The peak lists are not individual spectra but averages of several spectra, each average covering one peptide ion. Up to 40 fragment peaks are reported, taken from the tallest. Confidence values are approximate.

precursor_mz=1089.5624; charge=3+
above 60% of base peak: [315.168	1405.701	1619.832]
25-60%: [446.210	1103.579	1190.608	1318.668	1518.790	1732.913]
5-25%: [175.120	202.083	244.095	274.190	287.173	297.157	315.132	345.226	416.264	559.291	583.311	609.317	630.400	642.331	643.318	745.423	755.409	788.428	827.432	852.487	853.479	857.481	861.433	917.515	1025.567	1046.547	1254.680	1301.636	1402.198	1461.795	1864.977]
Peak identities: 175.120 y1, 274.190 y2, 630.400 y6, 745.423 y7, 1254.680 y11
Sequence: MLTIEDNAEVRELINAAEFKYADGISVVR 60%

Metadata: This one is from Escherichia coli. Precursor fragmentation: HCD.